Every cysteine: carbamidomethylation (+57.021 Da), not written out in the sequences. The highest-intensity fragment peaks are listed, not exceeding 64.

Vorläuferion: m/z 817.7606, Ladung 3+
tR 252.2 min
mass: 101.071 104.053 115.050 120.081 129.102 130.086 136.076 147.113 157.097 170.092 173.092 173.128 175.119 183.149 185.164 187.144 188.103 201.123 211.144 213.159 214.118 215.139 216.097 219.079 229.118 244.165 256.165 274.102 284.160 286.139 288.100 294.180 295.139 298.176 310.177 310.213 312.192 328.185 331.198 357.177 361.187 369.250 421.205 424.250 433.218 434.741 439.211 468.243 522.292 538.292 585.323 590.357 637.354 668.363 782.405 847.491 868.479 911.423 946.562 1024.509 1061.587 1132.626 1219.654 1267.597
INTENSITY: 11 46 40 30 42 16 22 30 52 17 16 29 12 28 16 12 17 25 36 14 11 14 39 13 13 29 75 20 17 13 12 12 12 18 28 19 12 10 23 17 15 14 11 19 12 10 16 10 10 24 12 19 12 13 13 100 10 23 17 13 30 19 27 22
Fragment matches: y1+ at 147.113 | y2+ at 310.177 | y4+ at 538.292 | y5+ at 637.354 | y7+ at 847.491 | y7++ at 424.250 | y8+ at 946.562 | y9+ at 1061.587 | y10+ at 1132.626 | y11+ at 1219.654 | b1+ at 115.050 | b2+ at 216.097 | y1-H2O+ at 129.102 | y1-NH3+ at 130.086 | y3-H2O+ at 421.205 | y9-H2O++ at 522.292 | b3-H2O+ at 295.139 | b8-H2O+ at 782.405 | a2+ at 188.103 | internal SAD at 274.102 | internal ADV at 286.139 | internal TPL-H2O at 294.180 | internal PLS at 298.176 | internal VPL at 310.213 | internal TPL at 312.192 | internal VVE at 328.185 | internal PLSSTV at 585.323 | imm(M) at 104.053 | imm(Y) at 136.076
Likeliest peptide: [+43.0058]-ATPLSSTVTLSMSADVPLVVEYK
Est. probability: 99%
Not ruled out: none found
Calculated mass: 2450.2614 Da
Precursor error: -0.6 ppm
Intensity explained: 50%
Bond coverage: 11 of 22
Protein match: Proliferating cell nuclear antigen (PCNA, P12004)
Position in protein: 218-240
Order taken from the database: P3-M12, P17-L18, V20-E21

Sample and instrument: Biological source: Homo sapiens. Sample details: material: cell line; strain: TYKNUCP. Enzyme: trypsin. Fragmentation by HCD.